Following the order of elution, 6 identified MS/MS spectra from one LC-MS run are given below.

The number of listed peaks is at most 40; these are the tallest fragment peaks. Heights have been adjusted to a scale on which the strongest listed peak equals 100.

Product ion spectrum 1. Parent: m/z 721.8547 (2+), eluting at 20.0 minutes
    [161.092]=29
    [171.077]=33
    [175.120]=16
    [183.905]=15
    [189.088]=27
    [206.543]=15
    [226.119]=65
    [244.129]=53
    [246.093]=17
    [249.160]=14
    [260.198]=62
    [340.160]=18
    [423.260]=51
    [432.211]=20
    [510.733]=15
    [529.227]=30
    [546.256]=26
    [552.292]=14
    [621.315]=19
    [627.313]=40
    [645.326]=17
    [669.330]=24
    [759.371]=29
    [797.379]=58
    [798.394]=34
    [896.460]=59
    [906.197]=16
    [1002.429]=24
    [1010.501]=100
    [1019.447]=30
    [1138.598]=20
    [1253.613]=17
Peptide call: STDKNVNMEYIK isolated at M+1
How sure: confident, 99%
Bonds covered: 9 of 11
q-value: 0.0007
Order not fixed by the main ion series: S1-T2, I11-K12
Interpreted peaks: 260.198 [y(2)], 423.260 [y(3)], 552.292 [y(4)], 797.379 [y(6)], 896.460 [y(7)], 1010.501 [y(8)], 1138.598 [y(9)], 1253.613 [y(10)], 627.313 [y(10)(2+)], 189.088 [b(2)], 432.211 [b(4)], 546.256 [b(5)], 645.326 [b(6)], 759.371 [b(7)], 1019.447 [b(9)], 669.330 [y(11)-17(2+)], 171.077 [b(2)-18], 529.227 [b(5)-17], 1002.429 [b(9)-17], 161.092 [a(2)], 244.129 [int. DK], 246.093 [int. NM]

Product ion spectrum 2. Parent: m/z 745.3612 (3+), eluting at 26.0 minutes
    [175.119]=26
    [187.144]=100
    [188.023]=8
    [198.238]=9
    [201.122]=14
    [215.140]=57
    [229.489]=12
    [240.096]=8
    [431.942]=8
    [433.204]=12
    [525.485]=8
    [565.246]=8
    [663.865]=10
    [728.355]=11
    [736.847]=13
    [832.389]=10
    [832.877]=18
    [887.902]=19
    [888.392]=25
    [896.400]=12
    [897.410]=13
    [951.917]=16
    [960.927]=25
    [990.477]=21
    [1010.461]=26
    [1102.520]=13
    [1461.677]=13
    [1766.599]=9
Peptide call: TLVEQCVNNDKDELTVEER
How sure: fairly confident, 90%
Bonds covered: 8 of 18
Order not fixed by the main ion series: T1-L2, C6-V7, N8-K11, D12-V16
Interpreted peaks: 175.119 [y(1)], 433.204 [y(3)], 990.477 [y(8)], 1461.677 [y(12)], 832.389 [y(14)(2+)], 896.400 [y(15)(2+)], 960.927 [y(16)(2+)], 1010.461 [y(17)(2+)], 215.140 [b(2)], 887.902 [y(15)-17(2+)], 951.917 [y(16)-18(2+)], 187.144 [a(2)], 201.122 [int. TV]

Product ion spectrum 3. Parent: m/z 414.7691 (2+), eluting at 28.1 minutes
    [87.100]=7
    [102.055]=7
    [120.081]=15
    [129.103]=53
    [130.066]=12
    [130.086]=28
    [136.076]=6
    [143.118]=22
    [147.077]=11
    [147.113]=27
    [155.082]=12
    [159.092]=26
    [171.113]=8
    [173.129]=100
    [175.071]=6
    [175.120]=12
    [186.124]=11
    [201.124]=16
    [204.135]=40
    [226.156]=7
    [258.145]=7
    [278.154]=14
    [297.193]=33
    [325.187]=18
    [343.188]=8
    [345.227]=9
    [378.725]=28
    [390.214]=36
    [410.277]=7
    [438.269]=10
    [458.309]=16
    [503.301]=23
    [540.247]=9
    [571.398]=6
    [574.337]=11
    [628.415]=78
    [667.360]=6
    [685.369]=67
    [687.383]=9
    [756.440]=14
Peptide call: SIGLIVAR
How sure: confident, 98%
Bonds covered: 5 of 7
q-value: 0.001
Order not fixed by the main ion series: S1-I2, V6-A7
Interpreted peaks: 175.120 [y(1)], 345.227 [y(3)], 458.309 [y(4)], 571.398 [y(5)], 628.415 [y(6)], 201.124 [b(2)], 258.145 [b(3)], 173.129 [a(2)]

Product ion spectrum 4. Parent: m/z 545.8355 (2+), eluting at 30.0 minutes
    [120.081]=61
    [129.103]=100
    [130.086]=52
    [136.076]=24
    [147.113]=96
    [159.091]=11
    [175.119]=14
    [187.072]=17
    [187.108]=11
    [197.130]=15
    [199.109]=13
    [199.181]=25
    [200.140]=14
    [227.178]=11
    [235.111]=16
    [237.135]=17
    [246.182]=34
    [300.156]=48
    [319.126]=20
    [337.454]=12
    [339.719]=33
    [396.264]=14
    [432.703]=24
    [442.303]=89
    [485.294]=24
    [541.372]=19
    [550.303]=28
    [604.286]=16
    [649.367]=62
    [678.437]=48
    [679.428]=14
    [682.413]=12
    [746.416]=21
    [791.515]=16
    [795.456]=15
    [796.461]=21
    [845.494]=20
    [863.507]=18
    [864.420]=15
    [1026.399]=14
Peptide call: ADLLHVPVVK
How sure: confident, 99%
Bonds covered: 8 of 9
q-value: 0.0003
Order not fixed by the main ion series: A1-D2
Interpreted peaks: 147.113 [y(1)], 246.182 [y(2)], 442.303 [y(4)], 541.372 [y(5)], 678.437 [y(6)], 339.719 [y(6)(2+)], 791.515 [y(7)], 396.264 [y(7)(2+)], 187.072 [b(2)], 300.156 [b(3)], 550.303 [b(5)], 649.367 [b(6)], 746.416 [b(7)], 845.494 [b(8)], 129.103 [y(1)-18], 130.086 [y(1)-17], 197.130 [int. VP], 199.181 [int. LL-28], 227.178 [int. LL], 237.135 [int. HV]

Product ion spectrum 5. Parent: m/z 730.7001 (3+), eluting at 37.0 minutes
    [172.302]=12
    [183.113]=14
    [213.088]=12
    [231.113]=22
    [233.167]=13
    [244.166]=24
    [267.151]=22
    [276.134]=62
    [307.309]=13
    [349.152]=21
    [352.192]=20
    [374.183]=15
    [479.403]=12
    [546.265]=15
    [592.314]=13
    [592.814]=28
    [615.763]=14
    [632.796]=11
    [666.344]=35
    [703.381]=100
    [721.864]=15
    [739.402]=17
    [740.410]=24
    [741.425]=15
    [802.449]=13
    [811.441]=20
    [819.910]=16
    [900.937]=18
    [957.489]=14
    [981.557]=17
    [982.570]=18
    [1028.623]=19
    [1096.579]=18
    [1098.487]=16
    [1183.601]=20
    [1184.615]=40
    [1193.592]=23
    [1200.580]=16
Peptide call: GAFLYANMKFDEVPSMLQK isolated at M+1
How sure: fairly confident, 90%
Bonds covered: 5 of 18
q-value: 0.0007
Order not fixed by the main ion series: G1-F3, Y5-K9, F10-E12, P14-K19
Interpreted peaks: 703.381 [y(6)], 352.192 [y(6)(2+)], 802.449 [y(7)], 1193.592 [y(10)], 900.937 [y(15)(2+)], 276.134 [b(3)], 349.152 [int. YAN], 374.183 [int. NMK]

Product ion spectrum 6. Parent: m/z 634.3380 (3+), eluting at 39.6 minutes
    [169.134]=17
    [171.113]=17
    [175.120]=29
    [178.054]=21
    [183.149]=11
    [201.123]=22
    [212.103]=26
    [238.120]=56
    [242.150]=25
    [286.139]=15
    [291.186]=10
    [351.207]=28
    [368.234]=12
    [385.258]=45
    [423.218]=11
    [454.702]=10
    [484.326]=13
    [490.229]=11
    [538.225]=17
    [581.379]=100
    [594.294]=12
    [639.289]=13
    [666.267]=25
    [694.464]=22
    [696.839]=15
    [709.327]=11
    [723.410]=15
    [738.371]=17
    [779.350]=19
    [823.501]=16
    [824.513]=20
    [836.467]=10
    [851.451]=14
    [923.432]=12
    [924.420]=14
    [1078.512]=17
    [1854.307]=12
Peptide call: LQEAAELEAVELPVPIR and an aluminium ion in place of three protons (+23.958 Da), position not fixed by the fragments
How sure: fairly confident, 90%
Interpreted peaks: 175.120 [y(1)], 385.258 [y(3)], 484.326 [y(4)], 581.379 [y(5)], 694.464 [y(6)], 823.501 [y(7)], 242.150 [b(2)], 666.267 [b(6)], 779.350 [b(7)], 1078.512 [b(10)], 368.234 [y(3)-17], 171.113 [int. AV]

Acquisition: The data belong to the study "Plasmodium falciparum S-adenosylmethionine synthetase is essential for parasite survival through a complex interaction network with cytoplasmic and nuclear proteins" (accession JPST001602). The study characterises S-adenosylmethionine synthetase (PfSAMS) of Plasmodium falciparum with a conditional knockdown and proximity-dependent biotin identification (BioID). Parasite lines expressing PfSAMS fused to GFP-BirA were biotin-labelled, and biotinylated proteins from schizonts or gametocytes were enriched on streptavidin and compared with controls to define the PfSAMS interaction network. Recorded for this sample: organism: Plasmodium falciparum; strain: NF54; extract: streptavidin pull-down of biotinylated proteins; method: nanoLC-MS/MS Orbitrap Exploris 480 DDA positive mode. Digestion enzyme: trypsin. Fragmentation method: HCD.